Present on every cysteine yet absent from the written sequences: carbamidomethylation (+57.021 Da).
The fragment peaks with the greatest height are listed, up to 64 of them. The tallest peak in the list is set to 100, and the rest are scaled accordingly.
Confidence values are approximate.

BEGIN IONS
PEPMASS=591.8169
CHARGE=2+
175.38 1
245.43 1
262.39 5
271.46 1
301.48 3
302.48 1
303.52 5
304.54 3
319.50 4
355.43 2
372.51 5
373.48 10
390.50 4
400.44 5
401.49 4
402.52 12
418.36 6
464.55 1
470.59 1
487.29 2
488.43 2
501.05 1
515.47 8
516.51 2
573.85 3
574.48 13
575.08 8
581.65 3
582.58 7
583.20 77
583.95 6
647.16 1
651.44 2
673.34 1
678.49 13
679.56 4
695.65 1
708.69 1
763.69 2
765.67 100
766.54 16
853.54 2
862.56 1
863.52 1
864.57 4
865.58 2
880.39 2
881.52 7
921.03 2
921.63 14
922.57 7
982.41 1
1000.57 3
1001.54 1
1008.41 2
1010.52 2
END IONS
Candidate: FNGVSYIVQR (99%)
Calculated monoisotopic mass: 1181.6193 Da; Mass error: -0.1 ppm; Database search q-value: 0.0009; Precursor neutral mass: 1181.619 Da; Residues whose order the peaks leave open: F1-N2, Q9-R10
Fragment assignments: 262.39 is b2, 301.48 is b3-H2O, 303.52 is y2, 319.50 is b3, 390.50 is a4, 400.44 is b4-H2O, 402.52 is y3, 418.36 is b4, 488.43 is b5-NH3, 515.47 is y4, 516.51 is y4 M+1, 583.20 is precursor-H2O^2+, 678.49 is y5, 679.56 is y5 M+1, 763.69 is b7-H2O, 765.67 is y6, 766.54 is y6 M+1, 864.57 is y7, 865.58 is y7 M+1, 921.63 is y8, 922.57 is y8 M+1

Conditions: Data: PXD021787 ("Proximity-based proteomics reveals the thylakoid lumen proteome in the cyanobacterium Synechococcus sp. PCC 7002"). Species in the dataset: Synechococcus sp. and Picosynechococcus sp. PCC 7002. Sample details: strain: PCC 7002; material: cells; medium: A+ medium, 37 °C, continuous light; treatment: biotin-phenol 2.5 mM 30 min then H2O2 10 mM 1 min (APEX2 labelling); extract: streptavidin enrichment of biotinylated proteins, on-bead trypsin digest. Protease for the digest: trypsin. Spectra were acquired on Q Exactive HF-X. Expect fragment mass errors of up to 0.5 m/z.